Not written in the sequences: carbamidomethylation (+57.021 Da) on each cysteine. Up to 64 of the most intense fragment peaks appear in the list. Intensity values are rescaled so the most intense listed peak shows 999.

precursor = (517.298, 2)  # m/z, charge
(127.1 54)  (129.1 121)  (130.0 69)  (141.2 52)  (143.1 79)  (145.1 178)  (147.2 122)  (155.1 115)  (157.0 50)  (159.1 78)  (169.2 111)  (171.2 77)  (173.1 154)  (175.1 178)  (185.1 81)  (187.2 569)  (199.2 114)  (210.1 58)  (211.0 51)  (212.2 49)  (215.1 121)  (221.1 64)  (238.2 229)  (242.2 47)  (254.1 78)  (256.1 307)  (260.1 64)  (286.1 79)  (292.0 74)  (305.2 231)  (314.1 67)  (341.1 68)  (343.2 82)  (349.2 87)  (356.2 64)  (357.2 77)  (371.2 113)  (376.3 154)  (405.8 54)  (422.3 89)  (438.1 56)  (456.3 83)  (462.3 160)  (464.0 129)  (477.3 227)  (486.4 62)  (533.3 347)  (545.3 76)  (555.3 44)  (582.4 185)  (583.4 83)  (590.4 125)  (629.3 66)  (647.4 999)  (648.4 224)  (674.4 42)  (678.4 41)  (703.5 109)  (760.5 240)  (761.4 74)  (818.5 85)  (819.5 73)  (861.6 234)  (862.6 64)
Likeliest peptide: ATTIGLTASAK (99%)
Modified residues: none; Explained intensity: 44%; Protein: Peroxynitrite isomerase 1 (MSMEG_6574, A0R6J8); Organism: Mycolicibacterium smegmatis; Precursor neutral mass: 1032.581 Da; Residues the ladder does not order: A1-T2, S9-A10
Peak annotations: y1 at 147.2; y3 at 305.2; y4 at 376.3; y5 at 477.3; y6 at 590.4; y7 at 647.4; y8 at 760.5; y9 at 861.6; b2 at 173.1; y1-H2O at 129.1; y7-H2O at 629.3; b2-H2O at 155.1; b3-H2O at 256.1; a2 at 145.1; y7 M+1 at 648.4; y8 M+1 at 761.4; y9 M+1 at 862.6

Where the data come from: The sample analysed here came from Mycolicibacterium smegmatis. Sample details: material: whole cells; medium: Middlebrook 7H9; time: mid-exponential phase (OD600 0.8); genotype: nagA deletion mutant. Digestion enzyme: trypsin. MS used: Orbitrap Fusion. MS2 resolution: low (0.5 m/z tolerance).